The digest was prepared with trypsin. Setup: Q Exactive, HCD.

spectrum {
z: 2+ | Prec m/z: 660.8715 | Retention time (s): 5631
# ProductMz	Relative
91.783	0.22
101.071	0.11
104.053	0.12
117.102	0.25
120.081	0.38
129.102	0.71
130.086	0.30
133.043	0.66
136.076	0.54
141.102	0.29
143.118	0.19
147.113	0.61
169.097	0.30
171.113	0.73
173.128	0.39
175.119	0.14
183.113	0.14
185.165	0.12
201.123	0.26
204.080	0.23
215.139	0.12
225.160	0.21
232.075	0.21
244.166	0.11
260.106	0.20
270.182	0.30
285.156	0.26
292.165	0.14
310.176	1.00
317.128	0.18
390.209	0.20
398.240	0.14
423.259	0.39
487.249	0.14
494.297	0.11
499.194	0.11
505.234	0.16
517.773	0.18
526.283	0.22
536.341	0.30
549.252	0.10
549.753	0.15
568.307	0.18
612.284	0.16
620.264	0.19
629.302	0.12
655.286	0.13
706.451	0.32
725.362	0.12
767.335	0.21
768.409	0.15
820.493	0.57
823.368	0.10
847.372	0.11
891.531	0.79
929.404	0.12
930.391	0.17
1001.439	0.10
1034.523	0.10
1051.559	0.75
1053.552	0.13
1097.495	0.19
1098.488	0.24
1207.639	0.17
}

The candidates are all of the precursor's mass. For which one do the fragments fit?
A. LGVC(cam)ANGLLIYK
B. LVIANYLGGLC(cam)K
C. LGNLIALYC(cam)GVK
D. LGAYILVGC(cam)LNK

LGVC(cam)ANGLLIYK, labeled A. Tally of matched b and y ions: 12 for A, 2 for B, 5 for C and 3 for D.

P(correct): 99%
Fragment annotation: 129.102 is y1-H2O | 130.086 is y1-NH3 | 133.043 is Imm-C(cam) | 136.076 is Imm-Y | 143.118 is a2 | 147.113 is y1 | 171.113 is b2 | 204.080 is internal-C(cam)A-CO | 232.075 is internal-C(cam)A | 260.106 is internal-VC(cam) | 270.182 is b3 | 285.156 is internal-NGL | 292.165 is y2-H2O | 310.176 is y2 | 317.128 is internal-GVC(cam) | 398.240 is internal-NGLL | 423.259 is y3 | 517.773 is y9-NH3^2 | 526.283 is y9^2 | 536.341 is y4 | 655.286 is b7-NH3 | 706.451 is y6 | 820.493 is y7 | 891.531 is y8 | 1034.523 is y9-NH3 | 1051.559 is y9 | 1207.639 is y11
Apparently also in the isolation window: TVTNAVVTVPAYFNDSQR (3+), giving 175.119 is y1 | 201.123 is b2 | 390.209 is y3 | 487.249 is b5 | 505.234 is y4 | 929.404 is y7 | 1097.495 is y9